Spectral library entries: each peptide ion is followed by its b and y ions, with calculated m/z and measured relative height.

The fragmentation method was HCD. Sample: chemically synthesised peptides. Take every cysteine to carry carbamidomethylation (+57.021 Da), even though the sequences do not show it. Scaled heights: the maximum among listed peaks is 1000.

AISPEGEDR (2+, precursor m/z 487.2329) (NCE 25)
175.12 (25) y1
185.13 (406) b2
272.16 (231) b3
290.15 (26) y2
303.13 (7) y5++
351.66 (684) y6++
395.17 (1000) y7++
419.19 (8) y3
451.71 (10) y8++
476.21 (92) y4
605.25 (82) y5
684.32 (3) b7
702.31 (597) y6
789.34 (880) y7

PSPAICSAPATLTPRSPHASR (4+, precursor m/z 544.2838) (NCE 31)
175.12 (45) y1
185.09 (58) b2
353.18 (127) b4
454.25 (71) y8++
464.26 (244) y13+++
466.27 (102) b5
504.77 (79) y9++
561.31 (77) y10++
611.84 (200) y11++
626.30 (33) b6
647.35 (208) y12++
664.01 (26) y19+++
695.88 (1000) y13++
713.33 (43) b7
731.40 (51) y14++
774.92 (108) y15++
784.37 (27) b8
854.93 (67) y16++
911.47 (17) y17++
946.99 (15) y18++

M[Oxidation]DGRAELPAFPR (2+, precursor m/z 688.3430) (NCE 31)
175.12 (182) y1
263.07 (14) b2
272.17 (52) y2
419.24 (21) y3
479.23 (10) b9++
557.31 (1000) y10++
587.33 (106) y5
614.83 (35) y11++
676.27 (34) b6
700.41 (86) y6
789.36 (24) b7
829.46 (23) y7
900.49 (63) y8
957.45 (30) b9
1104.51 (60) b10
1201.57 (39) b11

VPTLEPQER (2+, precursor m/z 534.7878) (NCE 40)
175.12 (501) y1
197.13 (230) b2
298.18 (63) b3
304.16 (52) y2
432.22 (31) y3
485.25 (184) y8++
529.27 (1000) y4
658.32 (317) y5
771.40 (465) y6
872.45 (592) y7
969.50 (118) y8

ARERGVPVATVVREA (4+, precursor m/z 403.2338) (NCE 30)
237.64 (24) y4++
256.15 (22) b7+++
285.66 (17) b5++
287.17 (36) y5++
335.19 (597) b6++
337.70 (15) y6++
346.53 (21) b10+++
357.19 (20) b3
375.20 (238) y3
383.72 (116) b7++
433.25 (726) b8++
468.77 (694) b9++
474.27 (1000) y4
513.29 (14) b4
519.30 (282) b10++
568.83 (25) b11++
573.34 (344) y5
669.38 (14) b6
674.38 (202) y6
745.42 (49) y7
865.50 (14) b8

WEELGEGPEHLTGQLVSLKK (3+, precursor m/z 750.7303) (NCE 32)
147.11 (193) y1
275.21 (164) y2
316.13 (507) b2
388.29 (37) y3
445.17 (288) b3
475.32 (242) y4
558.26 (45) b4
574.39 (92) y5
612.38 (79) y11++
687.48 (29) y6
725.42 (101) y13++
753.94 (562) y14++
818.46 (157) y15++
846.97 (1000) y16++
872.56 (162) y8
903.51 (516) y17++
968.03 (726) y18++
973.60 (284) y9
1032.55 (440) y19++
1052.54 (46) b19++
1086.69 (192) y10
1223.75 (80) y11

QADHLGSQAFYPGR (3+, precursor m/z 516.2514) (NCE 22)
165.10 (80) y3++
175.12 (25) y1
200.10 (18) b2
232.14 (16) y2
246.63 (114) y4++
283.14 (83) b5++
320.17 (159) y5++
329.19 (945) y3
355.17 (18) b7++
355.68 (80) y6++
419.20 (344) b8++
452.19 (17) b4
454.71 (545) b9++
492.26 (1000) y4
528.25 (126) b10++
565.27 (22) b5
609.78 (51) b11++
639.32 (913) y5
674.33 (119) y12++
709.33 (120) b7
709.84 (121) y13++
710.36 (562) y6
837.38 (114) b8
838.42 (26) y7
908.42 (270) b9
982.47 (26) y9
1055.49 (109) b10